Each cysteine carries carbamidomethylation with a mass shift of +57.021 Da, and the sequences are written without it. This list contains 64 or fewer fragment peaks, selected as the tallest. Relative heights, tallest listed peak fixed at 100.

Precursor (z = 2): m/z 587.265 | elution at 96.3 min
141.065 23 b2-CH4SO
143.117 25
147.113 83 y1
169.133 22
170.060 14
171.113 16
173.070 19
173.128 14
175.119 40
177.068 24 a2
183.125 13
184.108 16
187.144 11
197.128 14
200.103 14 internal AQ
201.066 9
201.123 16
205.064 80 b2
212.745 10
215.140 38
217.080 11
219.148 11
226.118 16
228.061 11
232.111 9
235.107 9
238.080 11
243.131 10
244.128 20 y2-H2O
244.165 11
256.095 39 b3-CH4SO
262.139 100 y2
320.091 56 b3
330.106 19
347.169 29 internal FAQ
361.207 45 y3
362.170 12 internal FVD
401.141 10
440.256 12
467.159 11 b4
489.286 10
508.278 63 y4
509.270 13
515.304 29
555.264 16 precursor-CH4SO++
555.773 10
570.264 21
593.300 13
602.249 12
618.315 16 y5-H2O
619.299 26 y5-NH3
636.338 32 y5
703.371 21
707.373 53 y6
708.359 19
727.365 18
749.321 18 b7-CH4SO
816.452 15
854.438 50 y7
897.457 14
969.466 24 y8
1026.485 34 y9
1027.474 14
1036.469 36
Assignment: M[+15.9949]GDFAQFVDK
ID confidence: 99%
PTMs: oxidation on M1; Formula: C52H76N12O17S; Intensity explained: 57%; Backbone bonds with an ion: 9 of 9; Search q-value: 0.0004; Taxon: Rattus norvegicus; Observed mass: 1172.515 Da; Peptide ends: one end was not made by the enzyme; Order not fixed by the main ion series: none

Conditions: The sample was sourced from Rattus norvegicus. Experimental condition: strain: Sprague-Dawley; material: liver; treatment: none (standard diet alone); dose: 0 mg/kg body weight; medium: standard diet; time: 12 weeks. Proteins were subjected to digestion with trypsin. Instrument: Q Exactive, HCD.